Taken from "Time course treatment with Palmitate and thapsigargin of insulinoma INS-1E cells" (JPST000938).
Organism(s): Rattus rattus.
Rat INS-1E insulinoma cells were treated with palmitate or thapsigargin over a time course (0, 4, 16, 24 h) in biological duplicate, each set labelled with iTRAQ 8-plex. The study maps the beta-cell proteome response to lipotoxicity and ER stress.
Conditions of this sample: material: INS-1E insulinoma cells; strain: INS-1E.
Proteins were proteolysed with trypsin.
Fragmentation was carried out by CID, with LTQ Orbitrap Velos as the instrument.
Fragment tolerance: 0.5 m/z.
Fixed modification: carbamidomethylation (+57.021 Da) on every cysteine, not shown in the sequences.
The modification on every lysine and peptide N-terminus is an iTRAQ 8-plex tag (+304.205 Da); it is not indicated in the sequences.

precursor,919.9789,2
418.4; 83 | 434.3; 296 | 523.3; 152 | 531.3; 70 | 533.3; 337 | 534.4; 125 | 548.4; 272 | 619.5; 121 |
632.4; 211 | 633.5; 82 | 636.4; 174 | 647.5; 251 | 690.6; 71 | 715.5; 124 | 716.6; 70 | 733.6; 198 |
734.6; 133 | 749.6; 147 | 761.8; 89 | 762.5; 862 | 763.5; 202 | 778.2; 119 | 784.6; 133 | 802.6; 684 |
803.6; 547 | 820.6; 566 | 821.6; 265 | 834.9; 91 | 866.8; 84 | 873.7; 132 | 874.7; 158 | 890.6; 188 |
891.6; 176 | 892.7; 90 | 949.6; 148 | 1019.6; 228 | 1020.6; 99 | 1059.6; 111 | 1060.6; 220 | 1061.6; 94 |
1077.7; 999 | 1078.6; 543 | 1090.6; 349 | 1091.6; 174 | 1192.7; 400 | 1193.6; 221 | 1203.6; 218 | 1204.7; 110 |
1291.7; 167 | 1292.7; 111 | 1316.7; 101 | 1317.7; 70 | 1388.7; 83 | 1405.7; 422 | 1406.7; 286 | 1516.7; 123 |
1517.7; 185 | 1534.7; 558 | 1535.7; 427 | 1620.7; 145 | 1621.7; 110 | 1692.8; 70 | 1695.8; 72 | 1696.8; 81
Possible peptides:
  ENVDQEALLNYAR (very high, 99%)
Modified residues: only the fixed ones; Molecular formula: C72[13C]7H127N22[15N]O27; Monoisotopic mass: 1837.9477 Da; Error: -2.4 ppm; Intensity explained: 62%; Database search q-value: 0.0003; Neutral mass: 1837.943 Da; Order not fixed by the main ion series: N10-R13
Fragment annotation: 434.3 (b1) | 523.3 (y4) | 531.3 (b2-NH3) | 548.4 (b2) | 619.5 (a3) | 636.4 (y5) | 647.5 (b3) | 749.6 (y6) | 762.5 (b4) | 763.5 (b4 isotope) | 820.6 (y7) | 821.6 (y7 isotope) | 873.7 (b5-NH3) | 890.6 (b5) | 949.6 (y8) | 1019.6 (b6) | 1020.6 (b6 isotope) | 1059.6 (y9-H2O) | 1060.6 (y9-NH3) | 1061.6 (y9-NH3 isotope) | 1077.7 (y9) | 1078.6 (y9 isotope) | 1090.6 (b7) | 1091.6 (b7 isotope) | 1192.7 (y10) | 1193.6 (y10 isotope) | 1203.6 (b8) | 1204.7 (b8 isotope) | 1291.7 (y11) | 1292.7 (y11 isotope) | 1316.7 (b9) | 1317.7 (b9 isotope) | 1388.7 (y12-NH3) | 1405.7 (y12) | 1406.7 (y12 isotope)